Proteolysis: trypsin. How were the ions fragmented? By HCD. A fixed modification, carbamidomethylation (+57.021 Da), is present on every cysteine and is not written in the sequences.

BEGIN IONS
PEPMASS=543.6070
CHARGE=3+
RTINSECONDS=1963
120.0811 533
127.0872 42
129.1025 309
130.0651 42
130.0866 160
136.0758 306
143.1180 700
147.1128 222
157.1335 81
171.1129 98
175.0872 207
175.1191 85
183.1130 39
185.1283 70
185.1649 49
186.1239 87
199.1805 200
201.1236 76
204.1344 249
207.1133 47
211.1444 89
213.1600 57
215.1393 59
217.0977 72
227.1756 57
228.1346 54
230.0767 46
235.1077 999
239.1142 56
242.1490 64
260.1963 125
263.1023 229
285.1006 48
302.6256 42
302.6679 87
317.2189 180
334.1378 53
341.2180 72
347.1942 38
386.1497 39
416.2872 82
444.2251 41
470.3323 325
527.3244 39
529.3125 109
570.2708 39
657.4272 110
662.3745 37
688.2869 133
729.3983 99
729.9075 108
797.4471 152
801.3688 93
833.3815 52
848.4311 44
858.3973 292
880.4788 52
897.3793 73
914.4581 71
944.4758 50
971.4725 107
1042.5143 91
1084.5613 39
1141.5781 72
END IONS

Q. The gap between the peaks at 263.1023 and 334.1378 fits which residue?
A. Spacing 71.0355 -> alanine (A), residue mass 71.0371.

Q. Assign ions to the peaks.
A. immonium F = 120.0811; y1-H2O = 129.1025; y1-NH3 = 130.0866; y1 = 147.1128; a2 = 235.1077; y2 = 260.1963; b2 = 263.1023; b3 = 334.1378; internal THM[Oxidation] = 386.1497; y4 = 470.3323; y7 = 797.4471; y8-CH4SO = 880.4788; y8 = 944.4758

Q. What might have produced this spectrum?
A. DFALTHM[Oxidation]PDDPLIK - almost certain, 99%
Probably mixed in: GLGTREEDIIQVIGK (3+), giving b2 = 171.1129; y2 = 204.1344; b3 = 228.1346; y3 = 317.2189; y4 = 416.2872; y6 = 657.4272; b8 = 858.3973; b9 = 971.4725; b10 = 1084.5613